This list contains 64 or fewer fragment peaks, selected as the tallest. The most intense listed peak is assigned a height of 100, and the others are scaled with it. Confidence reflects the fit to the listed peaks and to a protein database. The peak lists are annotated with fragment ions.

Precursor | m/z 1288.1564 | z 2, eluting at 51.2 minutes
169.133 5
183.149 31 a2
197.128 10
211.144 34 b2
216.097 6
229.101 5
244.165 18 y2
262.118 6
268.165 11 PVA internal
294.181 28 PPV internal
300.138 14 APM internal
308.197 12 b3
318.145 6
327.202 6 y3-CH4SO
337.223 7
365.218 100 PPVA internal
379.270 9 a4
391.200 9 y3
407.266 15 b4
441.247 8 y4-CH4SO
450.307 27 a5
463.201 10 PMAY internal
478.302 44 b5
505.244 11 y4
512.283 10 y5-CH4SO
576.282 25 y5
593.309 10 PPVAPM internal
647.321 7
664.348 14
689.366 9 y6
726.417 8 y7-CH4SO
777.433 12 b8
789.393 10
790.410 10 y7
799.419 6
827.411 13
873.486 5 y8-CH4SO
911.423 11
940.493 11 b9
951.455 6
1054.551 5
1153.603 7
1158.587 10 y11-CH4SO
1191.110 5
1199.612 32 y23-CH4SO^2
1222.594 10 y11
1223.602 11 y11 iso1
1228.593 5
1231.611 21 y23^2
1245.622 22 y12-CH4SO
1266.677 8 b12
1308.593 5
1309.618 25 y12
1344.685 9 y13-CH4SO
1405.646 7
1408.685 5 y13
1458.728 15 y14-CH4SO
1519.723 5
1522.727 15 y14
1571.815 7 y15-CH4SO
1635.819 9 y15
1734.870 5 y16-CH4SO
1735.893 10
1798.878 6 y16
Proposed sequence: IPPVAPMAYLNVSGNNFTLANM(ox)PK (99%)
Modified residues: oxidation on M22; Elemental formula: C116H183N29O33S2; Calculated monoisotopic mass: 2574.2975 Da; Measured neutral mass: 2574.298 Da; Order taken from the database: P6-A8, G14-F17, P23-K24

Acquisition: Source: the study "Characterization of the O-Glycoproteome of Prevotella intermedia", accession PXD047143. This sample is of Prevotella intermedia ATCC 25611 = DSM 20706 origin. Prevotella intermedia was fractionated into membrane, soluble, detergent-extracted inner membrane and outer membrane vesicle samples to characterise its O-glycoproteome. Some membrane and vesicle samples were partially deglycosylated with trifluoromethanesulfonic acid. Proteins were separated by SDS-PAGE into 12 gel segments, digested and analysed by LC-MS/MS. The proteins had been digested by trypsin. Run on Orbitrap Fusion Lumos.